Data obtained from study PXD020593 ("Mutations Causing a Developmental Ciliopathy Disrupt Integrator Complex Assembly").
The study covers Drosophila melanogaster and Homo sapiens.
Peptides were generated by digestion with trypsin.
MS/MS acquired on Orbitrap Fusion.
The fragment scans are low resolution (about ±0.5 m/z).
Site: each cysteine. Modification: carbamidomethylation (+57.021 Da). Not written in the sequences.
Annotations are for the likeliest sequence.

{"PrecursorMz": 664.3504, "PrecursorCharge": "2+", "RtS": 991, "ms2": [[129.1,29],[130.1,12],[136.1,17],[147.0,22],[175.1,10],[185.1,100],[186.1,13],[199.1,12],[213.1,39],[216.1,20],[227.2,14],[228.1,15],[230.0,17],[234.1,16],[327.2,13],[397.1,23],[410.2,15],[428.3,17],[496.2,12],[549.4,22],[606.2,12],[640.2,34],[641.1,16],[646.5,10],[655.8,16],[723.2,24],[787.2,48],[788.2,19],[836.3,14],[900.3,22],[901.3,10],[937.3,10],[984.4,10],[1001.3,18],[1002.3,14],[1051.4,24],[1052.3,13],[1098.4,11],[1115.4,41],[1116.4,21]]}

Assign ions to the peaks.
- a2, 185.1
- y7, 787.2
- y10, 1115.4
- b2, 213.1
- y6, 640.2
- y1-H2O, 129.1
- y3, 397.1
- y1, 147.0
- y8, 900.3
- y10 isotope, 1116.4
- y2-H2O, 216.1
- y7 isotope, 788.2
- y9, 1001.3
- Y immonium, 136.1
- b4, 428.3
- y2, 234.1
- y6 isotope, 641.1
- b4-H2O, 410.2
- y9 isotope, 1002.3
- b3, 327.2
- y4, 496.2
- y10-NH3, 1098.4
- y9-NH3, 984.4
- y8 isotope, 901.3

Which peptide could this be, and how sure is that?
VINTIM[+15.9949]GSVYSK (very strong)